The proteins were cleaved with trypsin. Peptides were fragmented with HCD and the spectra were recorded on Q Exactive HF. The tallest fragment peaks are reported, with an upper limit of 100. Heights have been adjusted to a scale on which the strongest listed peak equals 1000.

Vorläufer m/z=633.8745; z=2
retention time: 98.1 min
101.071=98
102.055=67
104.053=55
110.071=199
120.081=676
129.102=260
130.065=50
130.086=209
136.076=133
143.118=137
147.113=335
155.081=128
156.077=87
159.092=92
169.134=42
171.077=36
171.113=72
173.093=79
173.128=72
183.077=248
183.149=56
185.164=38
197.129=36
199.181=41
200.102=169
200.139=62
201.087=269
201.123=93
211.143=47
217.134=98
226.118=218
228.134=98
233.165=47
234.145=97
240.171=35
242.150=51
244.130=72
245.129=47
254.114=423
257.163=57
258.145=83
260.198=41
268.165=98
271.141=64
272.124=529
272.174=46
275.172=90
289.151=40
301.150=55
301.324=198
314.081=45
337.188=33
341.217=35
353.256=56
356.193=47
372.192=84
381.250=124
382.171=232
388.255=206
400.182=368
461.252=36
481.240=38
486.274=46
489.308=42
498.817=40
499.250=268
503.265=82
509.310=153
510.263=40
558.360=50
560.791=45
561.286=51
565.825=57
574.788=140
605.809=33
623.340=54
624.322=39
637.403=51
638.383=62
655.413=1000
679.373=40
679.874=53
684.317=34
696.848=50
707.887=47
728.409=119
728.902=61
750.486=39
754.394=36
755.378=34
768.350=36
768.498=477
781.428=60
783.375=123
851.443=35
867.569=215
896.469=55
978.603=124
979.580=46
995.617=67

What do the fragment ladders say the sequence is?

Given a precursor m/z of 633.8745 and a charge of 2+, the neutral mass equals 1265.734 Da.

y ladder, starting at 19.018 for water plus a proton, read from the C-terminus:
y1 147.113: +128.095 = K
y2 275.172: +128.059 = Q
y3 388.255: +113.083 = L/I
y5 558.360: +170.105 = a gap (could be A + V, or G + L/I, in either order)
y6 655.413: +97.053 = P
y7 768.498: +113.085 = L/I
y8 867.569: +99.071 = V
y9 995.617: +128.048 = Q
The gap from the last y ion to the whole peptide (MH+) is 271.12, which corresponds to a gap (could be D + R, in either order)

In the b series, reading runs from the N-terminus and begins at a proton (1.007):
b2 201.087: +200.080 = a gap (could be A + E, or C + P, in either order)
b3 272.124: +71.037 = A
b4 400.182: +128.058 = Q
b5 499.250: +99.068 = V

The steps fix (200.080 Da)AQVLP(170.105 Da)LQK, where a mass stands for residues that they leave open. Each L may be isoleucine.

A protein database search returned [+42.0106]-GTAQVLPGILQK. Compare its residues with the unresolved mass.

200.080 = [+42.0106]-GT (calculated 200.080)
170.105 = GI (calculated 170.106)
Its calculated mass is 1265.734 Da, and the precursor gives 1265.734.

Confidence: confident
Assignments: 101.071 imm Q, 129.102 y1-18, 130.086 y1-17, 143.118 internal GI-28, 147.113 y1, 155.081 internal PG, 171.113 internal GI, 173.093 a2, 183.077 b2-18, 183.149 internal LP-28, 200.102 internal AQ, 200.139 internal QV-28, 201.087 b2, 211.143 internal LP, 228.134 internal QV, 242.150 internal LQ, 244.130 a3, 254.114 b3-18, 257.163 y2-18, 258.145 y2-17, 268.165 internal LPG, 272.124 b3, 275.172 y2, 301.150 internal TAQ, 341.217 internal QVL, 381.250 internal LPGI, 382.171 b4-18, 388.255 y3, 400.182 b4, 481.240 b5-18, 499.250 b5, 509.310 internal PGILQ, 558.360 y5, 638.383 y6-17, 655.413 y6, 768.498 y7, 867.569 y8, 978.603 y9-17, 995.617 y9